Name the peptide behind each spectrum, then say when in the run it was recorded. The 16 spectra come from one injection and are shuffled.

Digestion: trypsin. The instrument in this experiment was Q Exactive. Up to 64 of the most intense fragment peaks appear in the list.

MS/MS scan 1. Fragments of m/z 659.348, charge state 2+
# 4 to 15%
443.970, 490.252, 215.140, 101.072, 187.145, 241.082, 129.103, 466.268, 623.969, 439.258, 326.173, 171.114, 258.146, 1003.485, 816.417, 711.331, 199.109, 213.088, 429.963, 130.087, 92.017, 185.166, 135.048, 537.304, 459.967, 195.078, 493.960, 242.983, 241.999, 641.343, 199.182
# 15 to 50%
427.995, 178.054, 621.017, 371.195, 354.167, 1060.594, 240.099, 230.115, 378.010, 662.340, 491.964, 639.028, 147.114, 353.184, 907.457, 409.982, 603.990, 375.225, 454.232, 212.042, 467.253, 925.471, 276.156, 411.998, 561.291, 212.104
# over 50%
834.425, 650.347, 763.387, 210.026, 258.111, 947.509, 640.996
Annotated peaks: 147.114 = y1 +K, 276.156 = y2 +E, 375.225 = y3 +V, 490.252 = y4 +D, 561.291 = y5 +A, 662.340 = y6 +T, 763.387 = y7 +T, 834.425 = y8 +A, 947.509 = y9 +L, 1060.594 = y10 +L, 258.111 = b2 +QE, 371.195 = b3 +L, 129.103 = y1-H2O, 130.087 = y1-NH3, 258.146 = y2-H2O, 816.417 = y8-H2O, 240.099 = b2-H2O, 241.082 = b2-NH3, 353.184 = b3-H2O, 354.167 = b3-NH3, 466.268 = b4-H2O, 467.253 = b4-NH3, 537.304 = b5-H2O, 925.471 = b9-H2O, 101.072 = a1, 230.115 = a2, 650.347 = precursor-H2O^2
Proposed sequence: QELLATTADVEK - firm, 99%
tR = 66.9 min

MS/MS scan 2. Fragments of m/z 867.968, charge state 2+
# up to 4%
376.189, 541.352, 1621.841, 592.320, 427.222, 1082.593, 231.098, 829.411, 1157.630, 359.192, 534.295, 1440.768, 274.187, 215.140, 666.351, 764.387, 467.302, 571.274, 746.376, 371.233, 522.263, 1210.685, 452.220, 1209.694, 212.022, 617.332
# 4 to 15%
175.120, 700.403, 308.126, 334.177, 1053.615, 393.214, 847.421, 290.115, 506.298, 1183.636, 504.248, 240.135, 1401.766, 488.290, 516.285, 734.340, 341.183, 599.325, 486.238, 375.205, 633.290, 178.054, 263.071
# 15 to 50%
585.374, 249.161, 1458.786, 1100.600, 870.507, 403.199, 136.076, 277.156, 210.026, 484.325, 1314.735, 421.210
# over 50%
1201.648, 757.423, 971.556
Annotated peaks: 175.120 = y1 +R, 274.187 = y2 +V, 484.325 = y4 +PL, 585.374 = y5 +T, 700.403 = y6 +D, 757.423 = y7 +G, 870.507 = y8 +I, 971.556 = y9 +T, 1100.600 = y10 +E, 1201.648 = y11 +T, 1314.735 = y12 +I, 1401.766 = y13 +S, 1458.786 = y14 +G, 1621.841 = y15 +Y, 277.156 = b2 +IY, 334.177 = b3 +G, 421.210 = b4 +S, 534.295 = b5 +I, 764.387 = b7 +TE, 467.302 = y4-NH3, 1082.593 = y10-H2O, 1183.636 = y11-H2O, 592.320 = y11-H2O^2, 1440.768 = y14-H2O, 403.199 = b4-H2O, 516.285 = b5-H2O, 617.332 = b6-H2O, 746.376 = b7-H2O, 847.421 = b8-H2O, 249.161 = a2, 393.214 = a4, 506.298 = a5, 215.140 = int(IT), 231.098 = int(TE), 290.115 = int(YGS-H2O), 308.126 = int(YGS), 359.192 = int(GSIT), 427.222 = int(DTPL), 136.076 = Imm-Y
Proposed sequence: IYGSITETIGDTPLVR - firm, 99%
tR = 104.1 min

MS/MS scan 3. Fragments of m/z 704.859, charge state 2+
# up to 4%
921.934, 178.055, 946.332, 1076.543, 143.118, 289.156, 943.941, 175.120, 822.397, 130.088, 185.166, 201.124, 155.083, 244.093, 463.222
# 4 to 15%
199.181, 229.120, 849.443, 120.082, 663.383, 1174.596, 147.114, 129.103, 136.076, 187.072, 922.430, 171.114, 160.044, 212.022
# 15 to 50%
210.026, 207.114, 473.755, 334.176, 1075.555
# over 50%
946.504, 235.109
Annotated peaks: 175.120 = y1 +R, 663.383 = y5, 849.443 = y7 +GE, 946.504 = y8 +P, 473.755 = y8^2, 1075.555 = y9 +E, 1174.596 = y10 +V, 235.109 = b2 +SF, 334.176 = b3 +V, 463.222 = b4 +E, 207.114 = a2, 155.083 = int(PG), 187.072 = int(GE), 201.124 = int(VE-CO), 229.120 = int(VE), 120.082 = Imm-F
Proposed sequence: SFVEPGEFVIER - firm, 99%
tR = 100.2 min

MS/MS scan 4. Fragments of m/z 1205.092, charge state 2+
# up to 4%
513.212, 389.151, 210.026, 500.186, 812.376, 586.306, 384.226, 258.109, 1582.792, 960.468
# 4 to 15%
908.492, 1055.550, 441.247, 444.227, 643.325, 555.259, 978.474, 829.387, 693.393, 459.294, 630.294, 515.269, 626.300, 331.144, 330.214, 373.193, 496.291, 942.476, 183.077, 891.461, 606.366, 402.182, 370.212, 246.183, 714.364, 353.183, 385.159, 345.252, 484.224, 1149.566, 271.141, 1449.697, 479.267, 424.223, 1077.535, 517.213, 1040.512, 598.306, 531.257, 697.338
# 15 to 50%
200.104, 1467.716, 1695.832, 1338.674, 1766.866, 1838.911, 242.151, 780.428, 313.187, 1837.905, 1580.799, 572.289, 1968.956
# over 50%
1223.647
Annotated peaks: 246.183 = y2 +VK, 345.252 = y3 +V, 459.294 = y4 +N, 606.366 = y5 +F, 693.393 = y6 +S, 780.428 = y7 +S, 908.492 = y8 +Q, 1055.550 = y9 +F, 1223.647 = y11 +PA, 1338.674 = y12 +D, 1467.716 = y13 +E, 1580.799 = y14 +I, 1695.832 = y15 +D, 1766.866 = y16 +A, 1837.905 = y17 +A, 1968.956 = y18 +M, 200.104 = b2 +AQ, 313.187 = b3 +L, 441.247 = b4 +Q, 572.289 = b5 +M, 643.325 = b6 +A, 714.364 = b7 +A, 829.387 = b8 +D, 942.476 = b9 +I, 891.461 = y8-NH3, 1449.697 = y13-H2O, 183.077 = b2-NH3, 424.223 = b4-NH3, 555.259 = b5-NH3, 626.300 = b6-NH3, 697.338 = b7-NH3, 242.151 = int(QL), 258.109 = int(AAD), 331.144 = int(QMA), 370.212 = int(QLQ), 373.193 = int(LQM), 389.151 = int(MAAD), 402.182 = int(QMAA), 444.227 = int(LQMA), 531.257 = int(PAFQS), 1838.911 = y17+i
Proposed sequence: AQLQMAADIEDPAFQSSFNVVK - firm, 99%
tR = 115.4 min

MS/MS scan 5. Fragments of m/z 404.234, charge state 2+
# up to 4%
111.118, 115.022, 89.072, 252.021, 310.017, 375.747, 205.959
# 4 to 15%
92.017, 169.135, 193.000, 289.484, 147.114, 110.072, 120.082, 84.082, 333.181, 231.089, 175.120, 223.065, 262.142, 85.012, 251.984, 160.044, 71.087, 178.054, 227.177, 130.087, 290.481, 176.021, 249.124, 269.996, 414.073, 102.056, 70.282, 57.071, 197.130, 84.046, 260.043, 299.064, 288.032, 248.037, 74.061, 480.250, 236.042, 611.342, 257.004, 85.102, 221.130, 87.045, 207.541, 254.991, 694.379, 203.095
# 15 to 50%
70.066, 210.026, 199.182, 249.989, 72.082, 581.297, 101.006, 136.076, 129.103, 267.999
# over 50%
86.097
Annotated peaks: 147.114 = y1 +K, 262.142 = y2 +D, 333.181 = y3 +A, 480.250 = y4 +F, 581.297 = y5 +T, 694.379 = y6 +L, 227.177 = b2 +LL, 129.103 = y1-H2O, 130.087 = y1-NH3, 199.182 = a2, 74.061 = Imm-T, 84.082 = Imm-K-NH3, 86.097 = Imm-L/I, 120.082 = Imm-F
Proposed sequence: LLTFADK - firm, 99%
tR = 62.7 min

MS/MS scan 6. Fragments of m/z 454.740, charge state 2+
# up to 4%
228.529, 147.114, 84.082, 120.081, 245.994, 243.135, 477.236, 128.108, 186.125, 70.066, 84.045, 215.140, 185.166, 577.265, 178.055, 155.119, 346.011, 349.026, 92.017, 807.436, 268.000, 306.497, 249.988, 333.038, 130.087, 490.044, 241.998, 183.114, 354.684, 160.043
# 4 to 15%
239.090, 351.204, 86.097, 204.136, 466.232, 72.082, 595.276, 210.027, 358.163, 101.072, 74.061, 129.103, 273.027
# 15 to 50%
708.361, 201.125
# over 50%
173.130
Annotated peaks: 147.114 = y1 +K, 204.136 = y2 +G, 351.204 = y3 +F, 466.232 = y4 +D, 595.276 = y5 +E, 708.361 = y6 +L, 354.684 = y6^2, 807.436 = y7 +V, 201.125 = b2 +TV, 129.103 = y1-H2O, 130.087 = y1-NH3, 186.125 = y2-H2O, 577.265 = y5-H2O, 183.114 = b2-H2O, 74.061 = a1, 173.130 = a2, 215.140 = int(LE-CO), 243.135 = int(LE), 358.163 = int(LED), 72.082 = Imm-V, 84.045 = Imm-E-H2O, 84.082 = Imm-K-NH3, 86.097 = Imm-L/I, 120.081 = Imm-F
Proposed sequence: TVLEDFGK - firm, 99%
tR = 71.8 min

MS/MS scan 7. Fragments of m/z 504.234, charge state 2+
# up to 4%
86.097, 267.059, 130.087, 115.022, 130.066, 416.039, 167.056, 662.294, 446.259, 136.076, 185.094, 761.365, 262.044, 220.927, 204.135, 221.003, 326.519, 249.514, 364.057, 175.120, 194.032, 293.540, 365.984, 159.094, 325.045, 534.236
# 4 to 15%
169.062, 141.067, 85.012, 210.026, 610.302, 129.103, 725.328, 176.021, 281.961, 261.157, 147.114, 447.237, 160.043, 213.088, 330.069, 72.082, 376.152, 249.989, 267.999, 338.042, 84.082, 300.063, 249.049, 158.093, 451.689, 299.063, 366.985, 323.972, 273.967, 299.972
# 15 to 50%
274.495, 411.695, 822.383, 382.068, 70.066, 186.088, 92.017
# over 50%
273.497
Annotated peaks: 147.114 = y1 +K, 204.135 = y2 +G, 261.157 = y3 +G, 447.237 = y4 +W, 610.302 = y5 +Y, 725.328 = y6 +D, 822.383 = y7 +P, 411.695 = y7^2, 186.088 = b2 +AN, 129.103 = y1-H2O, 130.087 = y1-NH3, 169.062 = b2-NH3, 158.093 = a2, 376.152 = int(PDY), 70.066 = Imm-P, 84.082 = Imm-K-NH3, 136.076 = Imm-Y, 159.094 = Imm-W
Proposed sequence: ANPDYWGGK - firm, 99%
tR = 49.9 min

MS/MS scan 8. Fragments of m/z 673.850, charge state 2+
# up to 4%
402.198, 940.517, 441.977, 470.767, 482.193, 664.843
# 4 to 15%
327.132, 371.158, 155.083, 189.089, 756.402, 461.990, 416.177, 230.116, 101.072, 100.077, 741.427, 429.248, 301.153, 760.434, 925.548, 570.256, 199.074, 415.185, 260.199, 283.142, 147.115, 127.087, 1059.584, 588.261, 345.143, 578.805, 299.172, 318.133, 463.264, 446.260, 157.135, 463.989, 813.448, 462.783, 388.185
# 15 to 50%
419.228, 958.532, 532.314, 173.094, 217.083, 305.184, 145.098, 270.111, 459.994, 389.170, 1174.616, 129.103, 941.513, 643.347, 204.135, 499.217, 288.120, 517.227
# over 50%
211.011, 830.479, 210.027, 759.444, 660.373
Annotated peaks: 147.115 = y1 +K, 204.135 = y2 +G, 305.184 = y3 +T, 419.228 = y4 +N, 532.314 = y5 +I, 660.373 = y6 +Q, 759.444 = y7 +V, 830.479 = y8 +A, 958.532 = y9 +Q, 1059.584 = y10 +T, 1174.616 = y11 +D, 173.094 = b2 +AT, 288.120 = b3 +D, 389.170 = b4 +T, 517.227 = b5 +Q, 588.261 = b6 +A, 129.103 = y1-H2O, 402.198 = y4-NH3, 643.347 = y6-NH3, 741.427 = y7-H2O, 813.448 = y8-NH3, 940.517 = y9-H2O, 941.513 = y9-NH3, 470.767 = y9-H2O^2, 578.805 = y11-H2O^2, 155.083 = b2-H2O, 270.111 = b3-H2O, 371.158 = b4-H2O, 499.217 = b5-H2O, 570.256 = b6-H2O, 145.098 = a2, 664.843 = precursor-H2O^2, 189.089 = int(TD-CO), 199.074 = int(TD-H2O), 217.083 = int(TD), 230.116 = int(TQ), 283.142 = int(TQA-H2O), 299.172 = int(QAV), 301.153 = int(TQA), 318.133 = int(TDT), 327.132 = int(DTQ-H2O), 345.143 = int(DTQ), 416.177 = int(DTQA), 101.072 = Imm-Q
Proposed sequence: ATDTQAVQINTGK - firm, 99%
tR = 42.7 min

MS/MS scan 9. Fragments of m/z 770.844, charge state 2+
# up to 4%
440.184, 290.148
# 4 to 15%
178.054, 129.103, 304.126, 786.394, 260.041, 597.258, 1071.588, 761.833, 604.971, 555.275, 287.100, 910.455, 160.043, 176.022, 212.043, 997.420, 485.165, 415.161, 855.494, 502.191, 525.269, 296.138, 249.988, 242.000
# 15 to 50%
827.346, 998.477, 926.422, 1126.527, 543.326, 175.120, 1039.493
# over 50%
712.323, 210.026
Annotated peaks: 175.120 = y1 +R, 290.148 = y2 +D, 712.323 = y6, 827.346 = y7 +D, 1039.493 = y9 +LV, 1126.527 = y10 +S, 287.100 = b3 +DGN, 415.161 = b4 +Q, 502.191 = b5 +S, 926.422 = b9, 485.165 = b5-NH3, 597.258 = b6-H2O, 761.833 = precursor-H2O^2
Proposed sequence: DGNQSLVDPMGHDR - firm, 99%
tR = 65.3 min

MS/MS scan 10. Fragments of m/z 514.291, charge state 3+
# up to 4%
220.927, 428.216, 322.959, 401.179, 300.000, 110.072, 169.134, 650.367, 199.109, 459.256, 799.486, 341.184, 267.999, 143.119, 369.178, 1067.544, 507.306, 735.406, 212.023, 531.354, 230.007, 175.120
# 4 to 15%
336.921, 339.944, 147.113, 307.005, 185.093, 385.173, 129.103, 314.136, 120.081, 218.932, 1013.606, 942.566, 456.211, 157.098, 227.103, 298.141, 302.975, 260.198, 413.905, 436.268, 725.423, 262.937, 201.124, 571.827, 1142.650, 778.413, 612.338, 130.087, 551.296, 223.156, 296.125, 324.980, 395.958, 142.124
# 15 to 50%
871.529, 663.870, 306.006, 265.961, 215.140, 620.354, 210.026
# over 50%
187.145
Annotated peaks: 147.113 = y1 +K, 260.198 = y2 +I, 531.354 = y5 +ATV, 871.529 = y8 +PDK, 436.268 = y8^2, 942.566 = y9 +A, 1013.606 = y10 +A, 507.306 = y10^2, 1142.650 = y11 +E, 571.827 = y11^2, 620.354 = y12^2 +P, 413.905 = y12^3, 663.870 = y13^2 +S, 215.140 = b2 +TI, 129.103 = y1-H2O, 130.087 = y1-NH3, 187.145 = a2, 157.098 = int(SP-CO), 185.093 = int(SP), 199.109 = int(PE-CO), 201.124 = int(IS), 227.103 = int(PE), 296.125 = int(SPE-H2O), 298.141 = int(PEA), 314.136 = int(SPE), 341.184 = int(PDK), 369.178 = int(PEAA), 385.173 = int(SPEA), 612.338 = int(PDKATV)
Proposed sequence: TISPEAAPDKATVIK - firm, 99%
tR = 58.2 min

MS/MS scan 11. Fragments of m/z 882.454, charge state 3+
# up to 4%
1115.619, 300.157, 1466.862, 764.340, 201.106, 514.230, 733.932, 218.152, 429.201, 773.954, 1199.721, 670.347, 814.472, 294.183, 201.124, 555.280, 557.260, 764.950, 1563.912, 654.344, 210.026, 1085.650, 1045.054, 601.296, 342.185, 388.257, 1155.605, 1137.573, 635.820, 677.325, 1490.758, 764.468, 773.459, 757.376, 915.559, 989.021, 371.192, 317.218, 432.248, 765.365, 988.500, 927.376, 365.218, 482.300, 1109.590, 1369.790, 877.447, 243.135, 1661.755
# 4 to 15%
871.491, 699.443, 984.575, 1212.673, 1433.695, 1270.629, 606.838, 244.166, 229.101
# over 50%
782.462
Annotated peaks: 218.152 = y2 +AK, 317.218 = y3 +V, 388.257 = y4 +A, 699.443 = y7 +PTL, 814.472 = y8 +D, 871.491 = y9 +G, 984.575 = y10 +I, 1115.619 = y11 +M, 1212.673 = y12 +P, 606.838 = y12^2, 1490.758 = y14 +DY, 1045.054 = y20^2, 300.157 = b3 +ADI, 429.201 = b4 +E, 557.260 = b5 +Q, 670.347 = b6 +L, 757.376 = b7 +S, 1155.605 = b11, 1270.629 = b12 +D, 635.820 = b12^2, 1433.695 = b13 +Y, 201.124 = y2-NH3, 342.185 = int(PMI), 371.192 = int(IEQ), 482.300 = int(PTLAV)
Proposed sequence: ADIEQLSGNKVDYPMIGDPTLAVAK - firm, 99%
Likely interfering peptide: SIPPVANGLGISILSTPK/2 at m/z 882.52, with 244.166 = y2, 432.248 = y4, 915.559 = y9, 1466.862 = y15, 1563.912 = y16
tR = 111.7 min

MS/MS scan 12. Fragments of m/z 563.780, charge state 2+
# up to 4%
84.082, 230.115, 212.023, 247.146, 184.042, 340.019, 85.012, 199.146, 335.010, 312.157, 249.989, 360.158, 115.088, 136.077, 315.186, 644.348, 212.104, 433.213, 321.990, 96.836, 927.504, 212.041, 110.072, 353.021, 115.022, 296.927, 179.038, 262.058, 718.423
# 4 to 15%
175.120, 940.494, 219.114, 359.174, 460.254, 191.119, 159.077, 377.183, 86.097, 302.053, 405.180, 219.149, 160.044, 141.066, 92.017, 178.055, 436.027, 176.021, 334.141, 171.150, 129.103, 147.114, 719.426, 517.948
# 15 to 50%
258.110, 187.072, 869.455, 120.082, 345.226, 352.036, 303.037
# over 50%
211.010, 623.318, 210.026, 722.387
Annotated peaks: 175.120 = y1 +R, 345.226 = y3 +AV, 460.254 = y4 +D, 623.318 = y5 +Y, 722.387 = y6 +V, 869.455 = y7 +F, 940.494 = y8 +A, 187.072 = b2 +AD, 258.110 = b3 +A, 405.180 = b4 +F, 159.077 = a2, 230.115 = a3, 377.183 = a4, 191.119 = int(AF-CO), 219.114 = int(AF), 219.149 = int(FV-CO), 247.146 = int(FV), 334.141 = int(DAF), 433.213 = int(DAFV), 120.082 = Imm-F, 136.077 = Imm-Y
Proposed sequence: ADAFVYDAVR - firm, 99%
tR = 77.5 min

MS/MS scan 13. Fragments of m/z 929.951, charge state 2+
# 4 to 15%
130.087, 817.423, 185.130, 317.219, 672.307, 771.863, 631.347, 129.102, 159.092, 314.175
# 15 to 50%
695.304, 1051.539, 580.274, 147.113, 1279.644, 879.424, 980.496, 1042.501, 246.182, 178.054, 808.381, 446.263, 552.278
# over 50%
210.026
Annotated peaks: 147.113 = y1 +K, 246.182 = y2 +V, 317.219 = y3 +A, 446.263 = y4 +E, 631.347 = y6 +NA, 817.423 = y7 +W, 980.496 = y8 +Y, 1051.539 = y9 +A, 1279.644 = y11 +DL, 185.130 = b2 +LA, 314.175 = b3 +E, 580.274 = b5 +EH, 695.304 = b6 +D, 808.381 = b7 +L, 879.424 = b8 +A, 1042.501 = b9 +Y, 771.863 = b13^2, 129.102 = y1-H2O, 130.087 = y1-NH3, 552.278 = a5, 159.092 = Imm-W
Proposed sequence: LAEEHDLAYWNAEAVK - firm, 99%
tR = 92.8 min

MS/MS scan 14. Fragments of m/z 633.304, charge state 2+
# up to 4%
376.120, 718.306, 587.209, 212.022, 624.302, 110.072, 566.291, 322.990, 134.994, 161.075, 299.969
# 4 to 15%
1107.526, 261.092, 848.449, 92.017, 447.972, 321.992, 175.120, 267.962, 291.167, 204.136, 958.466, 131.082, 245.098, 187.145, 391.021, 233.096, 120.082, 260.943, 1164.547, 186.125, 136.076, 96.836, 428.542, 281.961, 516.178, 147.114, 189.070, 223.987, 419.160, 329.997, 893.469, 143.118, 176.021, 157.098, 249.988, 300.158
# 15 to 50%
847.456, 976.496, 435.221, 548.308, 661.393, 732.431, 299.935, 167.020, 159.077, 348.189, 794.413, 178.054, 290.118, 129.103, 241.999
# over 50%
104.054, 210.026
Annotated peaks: 147.114 = y1 +K, 204.136 = y2 +G, 291.167 = y3 +S, 348.189 = y4 +G, 435.221 = y5 +S, 548.308 = y6 +L, 661.393 = y7 +I, 732.431 = y8 +A, 847.456 = y9 +D, 976.496 = y10 +E, 1107.526 = y11 +M, 1164.547 = y12 +G, 159.077 = b2 +TG, 290.118 = b3 +M, 419.160 = b4 +E, 718.306 = b7 +DAI, 129.103 = y1-H2O, 186.125 = y2-H2O, 516.178 = b5-H2O, 587.209 = b6-H2O, 131.082 = a2, 624.302 = precursor-H2O^2, 161.075 = int(GM-CO), 189.070 = int(GM), 233.096 = int(ME-CO), 261.092 = int(ME), 300.158 = int(DAI), 376.120 = int(MED), 104.054 = Imm-M
Proposed sequence: TGMEDAILSGSGK - firm, 99%
tR = 76.8 min

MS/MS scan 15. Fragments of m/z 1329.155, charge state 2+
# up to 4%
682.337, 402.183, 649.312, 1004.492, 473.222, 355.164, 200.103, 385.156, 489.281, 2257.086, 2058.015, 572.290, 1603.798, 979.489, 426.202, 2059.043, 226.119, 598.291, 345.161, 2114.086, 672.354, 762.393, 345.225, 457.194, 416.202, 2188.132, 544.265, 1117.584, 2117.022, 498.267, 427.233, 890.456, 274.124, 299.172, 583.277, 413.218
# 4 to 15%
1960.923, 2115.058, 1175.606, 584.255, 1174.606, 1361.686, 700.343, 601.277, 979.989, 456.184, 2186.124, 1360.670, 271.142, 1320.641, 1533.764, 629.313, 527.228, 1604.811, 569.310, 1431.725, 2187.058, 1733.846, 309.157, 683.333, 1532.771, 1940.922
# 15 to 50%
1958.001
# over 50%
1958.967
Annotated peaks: 345.225 = y3 +GLR, 489.281 = y5 +GS, 649.312 = y6 +C(+57.02), 762.393 = y7 +L, 890.456 = y8 +Q, 1004.492 = y9 +N, 1117.584 = y10 +L, 1174.606 = y11 +G, 1360.670 = y12 +W, 1431.725 = y13 +A, 1532.771 = y14 +T, 1603.798 = y15 +A, 1958.001 = y18 +PQE, 979.489 = y18^2, 2114.086 = y20 +GV, 200.103 = b2 +QA, 271.142 = b3 +A, 402.183 = b4 +M, 473.222 = b5 +A, 544.265 = b6 +A, 601.277 = b7 +G, 700.343 = b8 +V, 1940.922 = y18-NH3, 385.156 = b4-NH3, 456.184 = b5-NH3, 527.228 = b6-NH3, 583.277 = b7-H2O, 584.255 = b7-NH3, 682.337 = b8-H2O, 683.333 = b8-NH3, 672.354 = a8, 1320.641 = precursor-NH3^2, 274.124 = int(AAM), 299.172 = int(AAGV), 345.161 = int(AAMA), 355.164 = int(PQE), 413.218 = int(GLNQ), 426.202 = int(PQEA), 1175.606 = y11+i, 1533.764 = y14+i, 1604.811 = y15+i
Proposed sequence: QAAMAAGVPQEATAWGLNQLC(+57.02)GSGLR - firm, 99%
tR = 116.2 min

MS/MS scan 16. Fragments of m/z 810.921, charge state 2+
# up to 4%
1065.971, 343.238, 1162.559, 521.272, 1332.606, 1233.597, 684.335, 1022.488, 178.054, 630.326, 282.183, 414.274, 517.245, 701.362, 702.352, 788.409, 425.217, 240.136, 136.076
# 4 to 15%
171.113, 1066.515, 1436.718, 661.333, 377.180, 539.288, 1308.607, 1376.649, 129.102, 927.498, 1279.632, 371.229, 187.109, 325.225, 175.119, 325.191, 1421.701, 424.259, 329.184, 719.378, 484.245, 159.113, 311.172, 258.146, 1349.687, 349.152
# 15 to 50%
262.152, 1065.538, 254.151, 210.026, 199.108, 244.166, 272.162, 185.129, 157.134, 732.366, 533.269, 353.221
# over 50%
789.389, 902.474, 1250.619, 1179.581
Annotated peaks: 175.119 = y1 +R, 262.152 = y2 +S, 377.180 = y3 +D, 533.269 = y5 +GV, 661.333 = y6 +Q, 732.366 = y7 +A, 789.389 = y8 +G, 902.474 = y9 +L, 1065.538 = y10 +Y, 1179.581 = y11 +N, 1250.619 = y12 +A, 1349.687 = y13 +V, 1436.718 = y14 +S, 185.129 = b2 +AL, 272.162 = b3 +S, 371.229 = b4 +V, 719.378 = b7 +ANY, 1162.559 = y11-NH3, 1233.597 = y12-NH3, 254.151 = b3-H2O, 353.221 = b4-H2O, 424.259 = b5-H2O, 539.288 = b6-NH3, 701.362 = b7-H2O, 702.352 = b7-NH3, 157.134 = a2, 244.166 = a3, 343.238 = a4, 159.113 = int(SV-CO), 171.113 = int(VA), 187.109 = int(SV), 240.136 = int(SVA-H2O), 258.146 = int(SVA), 349.152 = int(ANY), 136.076 = Imm-Y
Proposed sequence: ALSVANYLGAQGVDSR - firm, 99%
tR = 92.2 min